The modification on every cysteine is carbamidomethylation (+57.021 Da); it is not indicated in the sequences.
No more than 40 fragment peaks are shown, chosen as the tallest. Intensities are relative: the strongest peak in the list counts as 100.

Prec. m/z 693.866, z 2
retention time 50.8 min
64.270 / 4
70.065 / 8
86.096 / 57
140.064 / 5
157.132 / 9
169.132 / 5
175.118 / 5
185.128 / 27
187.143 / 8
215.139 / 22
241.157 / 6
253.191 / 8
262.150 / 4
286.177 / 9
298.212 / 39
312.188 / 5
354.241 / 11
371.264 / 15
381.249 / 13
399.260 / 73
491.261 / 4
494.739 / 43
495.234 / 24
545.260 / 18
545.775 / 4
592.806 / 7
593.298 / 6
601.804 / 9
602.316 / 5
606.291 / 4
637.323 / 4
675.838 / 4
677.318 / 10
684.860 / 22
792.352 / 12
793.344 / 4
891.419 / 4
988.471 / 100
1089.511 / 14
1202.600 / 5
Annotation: 175.118 y1, 262.150 y2, 491.261 y5, 606.291 y6, 677.318 y7, 792.352 y8, 891.419 y9, 988.471 y10, 494.739 y10++, 1089.511 y11, 545.260 y11++, 1202.600 y12, 601.804 y12++, 637.323 y13++, 185.128 b2, 298.212 b3, 399.260 b4, 592.806 y12-H2O++, 593.298 y12-NH3++, 381.249 b4-H2O, 157.132 a2, 371.264 a4, 684.860 p-H2O++, 187.143 int. LT-CO, 215.139 int. LT, 286.177 int. ALT, 70.065 immonium P, 86.096 immonium L/I
Candidates:
#1 LALTPVDADAASSR | high, 99%
PTMs: none; Molecular formula: C58H99N17O22; Theoretical neutral mass: 1385.7151 Da; Bonds covered: 11 of 13; From protein: Small ribosomal subunit protein eS4 (rps4E, I3R7P7); Location: 104-117; Neutral mass: 1385.717 Da; Residues whose order the peaks leave open: A10-S12

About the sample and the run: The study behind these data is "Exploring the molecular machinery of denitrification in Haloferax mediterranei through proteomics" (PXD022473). This sample is of Haloferax mediterranei ATCC 33500 origin. Sample details: strain: R-4 (ATCC 33500); material: membrane fraction (detergent micelles); genotype: wild type; treatment: anaerobic with 50 mM nitrate (denitrifying); time: 6 days anaerobic incubation; medium: 20% salt water with 0.5% yeast extract; extract: Triton X-100 solubilised membrane proteins; method: reversed-phase peptide LC, positive ESI QTOF, Auto MS/MS. Cleavage enzyme: trypsin. Tandem mass spectra were obtained by CID.